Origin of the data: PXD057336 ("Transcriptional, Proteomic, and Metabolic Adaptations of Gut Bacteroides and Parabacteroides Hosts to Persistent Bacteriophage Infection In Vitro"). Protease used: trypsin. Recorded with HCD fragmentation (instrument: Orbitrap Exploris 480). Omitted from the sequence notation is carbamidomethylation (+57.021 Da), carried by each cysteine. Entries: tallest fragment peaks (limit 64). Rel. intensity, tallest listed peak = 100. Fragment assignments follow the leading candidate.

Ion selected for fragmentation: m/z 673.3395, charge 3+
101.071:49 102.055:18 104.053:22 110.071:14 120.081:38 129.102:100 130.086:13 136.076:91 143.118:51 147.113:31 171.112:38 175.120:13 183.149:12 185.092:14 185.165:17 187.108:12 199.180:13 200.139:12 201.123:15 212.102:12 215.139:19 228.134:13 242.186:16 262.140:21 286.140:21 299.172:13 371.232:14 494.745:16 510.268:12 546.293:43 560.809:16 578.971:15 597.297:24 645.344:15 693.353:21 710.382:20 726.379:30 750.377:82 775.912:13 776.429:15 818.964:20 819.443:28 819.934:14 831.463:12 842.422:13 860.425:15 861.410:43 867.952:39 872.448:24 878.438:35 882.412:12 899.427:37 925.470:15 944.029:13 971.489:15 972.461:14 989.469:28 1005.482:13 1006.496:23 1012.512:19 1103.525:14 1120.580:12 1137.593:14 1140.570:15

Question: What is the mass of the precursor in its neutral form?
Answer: It is 2016.997 Da, since (m/z − 1.00728) × 3 gives that value.

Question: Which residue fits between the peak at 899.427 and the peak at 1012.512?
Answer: Difference 113.085, in line with leucine or isoleucine (L/I) (residue mass 113.084).

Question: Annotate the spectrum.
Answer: y1-H2O (129.102), y7 (750.377), immonium Q (101.071), y8-NH3 (861.410), y5 (546.293), immonium F (120.081), b8 (899.427), y8 (878.438), y1 (147.113), y9-NH3 (989.469), y9 (1006.496), immonium M (104.053), y6 (693.353), y2 (262.140), b9 (1012.512), immonium E (102.055), b2 (242.186), y9-H2O^2+ (494.745), y8-H2O (860.425), b10 (1140.570), b3 (371.232), internal-GLQ (299.172), y1-NH3 (130.086), b8-NH3 (882.412)

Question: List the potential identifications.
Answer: IKEPNMEGLQQGFGNLDK (prob. 0.99)

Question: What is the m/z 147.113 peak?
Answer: What appears at m/z 147.113 is y1, namely the last residue (K), charge 1+.

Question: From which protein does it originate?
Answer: Formate--tetrahydrofolate ligase (fhs, A0A6N2U0T6, Bacteroides intestinalis), residues 344 to 361.

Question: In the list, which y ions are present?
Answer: y1, y2, y5, y6, y7, y8 and y9.